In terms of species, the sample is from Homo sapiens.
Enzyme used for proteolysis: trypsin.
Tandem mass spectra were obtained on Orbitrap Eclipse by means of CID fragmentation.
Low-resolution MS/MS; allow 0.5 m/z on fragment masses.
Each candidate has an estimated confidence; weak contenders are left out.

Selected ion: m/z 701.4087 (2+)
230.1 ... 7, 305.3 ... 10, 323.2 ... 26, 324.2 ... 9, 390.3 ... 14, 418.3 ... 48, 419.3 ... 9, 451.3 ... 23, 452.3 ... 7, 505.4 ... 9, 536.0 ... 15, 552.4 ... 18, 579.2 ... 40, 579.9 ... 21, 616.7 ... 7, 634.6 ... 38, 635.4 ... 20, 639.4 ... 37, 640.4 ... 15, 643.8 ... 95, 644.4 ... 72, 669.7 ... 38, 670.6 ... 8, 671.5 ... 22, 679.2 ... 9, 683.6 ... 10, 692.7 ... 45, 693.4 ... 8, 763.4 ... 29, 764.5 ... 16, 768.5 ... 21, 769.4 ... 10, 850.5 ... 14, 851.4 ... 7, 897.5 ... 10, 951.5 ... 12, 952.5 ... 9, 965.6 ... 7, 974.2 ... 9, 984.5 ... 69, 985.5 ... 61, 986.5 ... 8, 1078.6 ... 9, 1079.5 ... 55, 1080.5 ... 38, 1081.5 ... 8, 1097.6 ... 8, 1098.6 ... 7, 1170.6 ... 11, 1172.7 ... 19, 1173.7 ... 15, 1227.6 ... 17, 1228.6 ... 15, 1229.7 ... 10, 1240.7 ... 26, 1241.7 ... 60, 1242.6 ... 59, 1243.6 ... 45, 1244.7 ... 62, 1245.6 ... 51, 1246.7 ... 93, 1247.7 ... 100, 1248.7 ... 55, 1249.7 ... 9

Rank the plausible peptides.
* [TMTpro]-ISEESTK[TMTpro], secure, 99%

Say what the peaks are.
451.3 [y1], 552.4 [y2], 639.4 [y3], 768.5 [y4], 897.5 [y5], 984.5 [y6], 418.3 [b1], 505.4 [b2], 763.4 [b4], 850.5 [b5], 951.5 [b6], 390.3 [a1], 692.7 [p-H2O^2+], 419.3 [b1 isotope], 452.3 [y1 isotope], 640.4 [y3 isotope], 764.5 [b4 isotope], 769.4 [y4 isotope], 851.4 [b5 isotope]

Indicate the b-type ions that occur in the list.
b1, b2, b4, b5 and b6.